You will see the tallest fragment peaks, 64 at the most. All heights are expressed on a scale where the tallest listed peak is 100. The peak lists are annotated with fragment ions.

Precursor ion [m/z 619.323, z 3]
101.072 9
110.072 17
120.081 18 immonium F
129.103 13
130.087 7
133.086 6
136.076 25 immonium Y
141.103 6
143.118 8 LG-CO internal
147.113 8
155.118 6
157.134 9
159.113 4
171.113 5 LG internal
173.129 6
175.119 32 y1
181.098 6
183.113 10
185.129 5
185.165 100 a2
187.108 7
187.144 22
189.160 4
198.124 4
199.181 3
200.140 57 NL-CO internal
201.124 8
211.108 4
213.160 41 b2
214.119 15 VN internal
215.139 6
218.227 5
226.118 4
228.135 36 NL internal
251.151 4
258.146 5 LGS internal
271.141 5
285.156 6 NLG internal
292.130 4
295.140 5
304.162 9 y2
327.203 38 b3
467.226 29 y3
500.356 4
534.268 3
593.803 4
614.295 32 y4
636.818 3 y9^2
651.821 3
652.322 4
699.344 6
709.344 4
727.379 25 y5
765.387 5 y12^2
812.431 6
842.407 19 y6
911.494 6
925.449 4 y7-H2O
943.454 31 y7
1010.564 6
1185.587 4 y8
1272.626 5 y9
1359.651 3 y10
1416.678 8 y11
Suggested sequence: IVNLGSSK(gg)TDLFYER
How sure: firm
Chemical formula: C82H130N22O27
Explained intensity: 70%
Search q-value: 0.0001

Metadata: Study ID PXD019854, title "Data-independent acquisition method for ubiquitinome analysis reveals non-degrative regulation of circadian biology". The sample was prepared from Homo sapiens. Protease for the digest: trypsin. Note that the data were acquired on Q Exactive with HCD fragmentation.